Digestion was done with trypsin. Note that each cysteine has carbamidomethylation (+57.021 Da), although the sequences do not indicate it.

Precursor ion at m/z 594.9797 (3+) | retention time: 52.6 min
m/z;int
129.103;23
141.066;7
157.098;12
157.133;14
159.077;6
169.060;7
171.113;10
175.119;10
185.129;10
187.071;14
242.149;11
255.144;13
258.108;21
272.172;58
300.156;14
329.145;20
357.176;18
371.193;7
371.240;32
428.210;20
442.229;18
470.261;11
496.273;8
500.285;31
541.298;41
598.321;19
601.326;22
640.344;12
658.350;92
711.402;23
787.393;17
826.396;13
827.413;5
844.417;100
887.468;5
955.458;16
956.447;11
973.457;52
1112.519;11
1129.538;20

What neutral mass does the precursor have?
Result 1781.917 Da; calc: (m/z − 1.00728) × 3.

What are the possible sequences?
IADAAVIGVEGEGTEVPR (99%)

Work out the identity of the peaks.
844.417 = y8, 658.350 = y6, 272.172 = y2, 973.457 = y9, 541.298 = b6, 371.240 = y3, 500.285 = y4, 711.402 = b8, 129.103 = int. GV-CO, 601.326 = y5, 258.108 = int. ADA, 329.145 = int. ADAA, 1129.538 = y11, 442.229 = b5, 357.176 = int. DAAV, 787.393 = y7, 157.133 = a2, 300.156 = b3, 187.071 = int. AD, 255.144 = y2-NH3, 640.344 = y6-H2O, 157.098 = int. GV, 1112.519 = y11-NH3, 242.149 = int. AAV, 175.119 = y1, 185.129 = b2, 171.113 = int. AV, 141.066 = int. GT-H2O, 371.193 = b4, 159.077 = int. GT